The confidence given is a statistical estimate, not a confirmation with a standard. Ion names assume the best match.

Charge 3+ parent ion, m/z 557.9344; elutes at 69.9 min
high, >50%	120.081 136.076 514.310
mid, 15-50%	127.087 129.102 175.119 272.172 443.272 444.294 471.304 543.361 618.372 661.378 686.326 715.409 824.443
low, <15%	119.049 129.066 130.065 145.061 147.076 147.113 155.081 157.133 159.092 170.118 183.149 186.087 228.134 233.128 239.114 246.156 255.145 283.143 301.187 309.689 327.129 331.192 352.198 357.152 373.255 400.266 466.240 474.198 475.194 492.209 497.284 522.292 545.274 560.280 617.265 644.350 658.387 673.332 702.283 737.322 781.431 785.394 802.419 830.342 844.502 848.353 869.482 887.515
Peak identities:
- y1, 175.119
- y2, 272.172
- y3, 443.272
- y4, 514.310
- y5, 661.378
- y5^2, 331.192
- y6, 824.443
- b5, 492.209
- b10, 848.353
- y2-NH3, 255.145
- y4-NH3, 497.284
- y5-NH3, 644.350
- b5-H2O, 474.198
- b9-H2O, 702.283
- b10-H2O, 830.342
- a2, 147.076
- internal-GP-CO, 127.087
- internal-SG, 145.061
- internal-GP, 155.081
- internal-GQ, 186.087
- Imm-F, 120.081
- Imm-Y, 136.076
Candidate: SSGPYGGGGQYFAK[Carbamyl]PR [40%]
Precursor neutral mass: 1670.781 Da

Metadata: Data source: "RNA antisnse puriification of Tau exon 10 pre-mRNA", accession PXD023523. Organism(s): Homo sapiens. Experimental condition: strain: SH-SY5Y; material: cells; genotype: stably expressing Tau minigene; treatment: Tau minigene pre-mRNA probe pull-down; extract: RNA antisense purification after UV crosslinking. The enzyme used for digestion was trypsin. Spectra from Q Exactive HF, fragmentation method HCD.